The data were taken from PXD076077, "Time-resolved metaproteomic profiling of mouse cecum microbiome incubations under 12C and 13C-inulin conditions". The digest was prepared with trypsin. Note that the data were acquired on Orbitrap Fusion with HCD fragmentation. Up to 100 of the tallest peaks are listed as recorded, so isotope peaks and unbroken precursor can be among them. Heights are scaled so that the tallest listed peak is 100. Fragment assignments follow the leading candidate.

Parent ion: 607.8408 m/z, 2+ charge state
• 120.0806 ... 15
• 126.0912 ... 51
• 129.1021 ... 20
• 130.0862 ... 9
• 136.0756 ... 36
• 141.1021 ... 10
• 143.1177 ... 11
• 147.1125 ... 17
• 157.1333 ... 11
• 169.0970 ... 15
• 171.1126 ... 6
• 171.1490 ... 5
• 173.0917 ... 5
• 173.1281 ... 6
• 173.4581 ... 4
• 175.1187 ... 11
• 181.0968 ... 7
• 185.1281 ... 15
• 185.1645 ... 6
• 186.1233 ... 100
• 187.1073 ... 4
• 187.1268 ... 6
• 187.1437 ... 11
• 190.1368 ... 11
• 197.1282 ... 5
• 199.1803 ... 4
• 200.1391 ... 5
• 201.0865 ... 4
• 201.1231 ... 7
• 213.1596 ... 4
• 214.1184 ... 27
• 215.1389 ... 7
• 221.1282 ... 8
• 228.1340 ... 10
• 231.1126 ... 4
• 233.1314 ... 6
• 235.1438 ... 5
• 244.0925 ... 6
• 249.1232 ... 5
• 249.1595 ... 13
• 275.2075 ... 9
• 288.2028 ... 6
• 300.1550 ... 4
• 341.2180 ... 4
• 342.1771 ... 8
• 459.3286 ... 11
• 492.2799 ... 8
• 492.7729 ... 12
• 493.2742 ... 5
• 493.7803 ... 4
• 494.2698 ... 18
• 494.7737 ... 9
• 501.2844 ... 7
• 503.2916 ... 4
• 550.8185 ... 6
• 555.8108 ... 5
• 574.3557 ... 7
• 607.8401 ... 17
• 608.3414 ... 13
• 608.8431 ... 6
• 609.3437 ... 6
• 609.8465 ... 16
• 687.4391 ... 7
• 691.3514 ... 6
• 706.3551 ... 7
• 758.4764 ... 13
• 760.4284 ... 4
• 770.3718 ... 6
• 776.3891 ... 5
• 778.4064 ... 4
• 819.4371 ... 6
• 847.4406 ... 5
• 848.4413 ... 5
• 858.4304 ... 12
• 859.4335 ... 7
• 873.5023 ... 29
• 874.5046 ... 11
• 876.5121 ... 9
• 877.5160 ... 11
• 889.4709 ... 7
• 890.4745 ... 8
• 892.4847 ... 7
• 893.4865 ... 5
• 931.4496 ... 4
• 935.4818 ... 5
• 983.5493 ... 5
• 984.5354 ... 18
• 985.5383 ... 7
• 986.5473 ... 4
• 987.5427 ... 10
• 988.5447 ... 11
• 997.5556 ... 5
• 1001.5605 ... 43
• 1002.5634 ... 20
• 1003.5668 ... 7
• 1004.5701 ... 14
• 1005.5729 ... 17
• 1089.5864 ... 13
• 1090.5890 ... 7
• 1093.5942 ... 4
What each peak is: y1 (147.1125) | y2 (275.2075) | y4 (459.3286) | y5 (574.3557) | y6 (687.4391) | y7 (758.4764) | y8 (873.5023) | y9 (1001.5605) | y9^2+ (501.2844) | y10^2+ (550.8185) | b2 (214.1184) | b3 (342.1771) | y1-H2O (129.1021) | y1-NH3 (130.0862) | y9-H2O (983.5493) | y9-NH3 (984.5354) | y9-H2O^2+ (492.2799) | y9-NH3^2+ (492.7729) | a2 (186.1233) | parent^2+ (607.8401) | internal DAL (300.1550) | a2 isotope (187.1268) | y9-NH3^2+ isotope (493.2742) | y9-NH3^2+ 2nd isotope (493.7803) | parent^2+ isotope (608.3414) | parent^2+ 2nd isotope (608.8431) | parent^2+ 3rd isotope (609.3437) | y8 isotope (874.5046) | y9-NH3 isotope (985.5383) | y9-NH3 2nd isotope (986.5473) | y9 isotope (1002.5634) | y9 2nd isotope (1003.5668)
Proposed peptide: NVQDALDALKK (99%)
PTMs: none
Chemical formula: C52H91N15O18
Explained intensity: 44%
Order taken from the database: A8-L9